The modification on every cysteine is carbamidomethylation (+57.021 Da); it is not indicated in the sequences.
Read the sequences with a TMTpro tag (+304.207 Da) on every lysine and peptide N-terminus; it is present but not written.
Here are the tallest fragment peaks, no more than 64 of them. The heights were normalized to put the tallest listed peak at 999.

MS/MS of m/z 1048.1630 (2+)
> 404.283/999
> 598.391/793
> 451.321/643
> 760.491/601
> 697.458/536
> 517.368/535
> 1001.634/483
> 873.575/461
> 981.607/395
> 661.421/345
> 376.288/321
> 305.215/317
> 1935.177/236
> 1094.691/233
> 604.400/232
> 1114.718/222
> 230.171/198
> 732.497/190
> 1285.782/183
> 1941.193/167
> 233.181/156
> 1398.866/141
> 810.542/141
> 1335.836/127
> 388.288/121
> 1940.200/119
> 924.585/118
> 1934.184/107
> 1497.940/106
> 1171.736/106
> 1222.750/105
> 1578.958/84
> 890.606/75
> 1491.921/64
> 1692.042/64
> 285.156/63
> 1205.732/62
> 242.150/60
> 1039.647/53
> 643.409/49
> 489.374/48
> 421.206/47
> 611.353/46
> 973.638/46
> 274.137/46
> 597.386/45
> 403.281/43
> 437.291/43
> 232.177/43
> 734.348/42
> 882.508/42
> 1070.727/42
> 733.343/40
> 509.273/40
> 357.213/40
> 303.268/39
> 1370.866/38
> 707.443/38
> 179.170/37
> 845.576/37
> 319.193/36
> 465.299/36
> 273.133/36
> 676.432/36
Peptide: VISGVLQLGNIVFK
Confidence: almost certain
Modified residues: only the fixed ones | Molecular formula: C86[13C]14H169N19[15N]4O24 | Mass error: +2.5 ppm | Bonds covered: 13 of 13 | Protein's organism: Homo sapiens | Precursor neutral mass: 2094.311 Da | Order not shown by the fragments: none
Labelled peaks:
m/z 242.150: int LQ
m/z 285.156: int LGN
m/z 305.215: whole tag
m/z 357.213: int ISGV
m/z 376.288: a1
m/z 404.283: b1
m/z 451.321: y1
m/z 489.374: a2
m/z 517.368: b2
m/z 598.391: y2
m/z 604.400: b3
m/z 643.409: b4-H2O
m/z 661.421: b4
m/z 697.458: y3
m/z 732.497: a5
m/z 760.491: b5
m/z 810.542: y4
m/z 845.576: a6
m/z 873.575: b6
m/z 924.585: y5
m/z 973.638: a7
m/z 981.607: y6
m/z 1001.634: b7
m/z 1039.647: p-NH3++
m/z 1094.691: y7
m/z 1114.718: b8
m/z 1171.736: b9
m/z 1205.732: y8-NH3
m/z 1222.750: y8
m/z 1285.782: b10
m/z 1335.836: y9
m/z 1370.866: a11
m/z 1398.866: b11
m/z 1491.921: y11
m/z 1497.940: b12
m/z 1578.958: y12
m/z 1692.042: y13

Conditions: Species: Homo sapiens. The sample: material: cells; health: childhood B cell precursor acute lymphoblastic leukemia; extract: soluble protein after heat treatment; fraction: 56. The proteins had been digested by trypsin. Note that the data were acquired on Q Exactive HF with HCD fragmentation.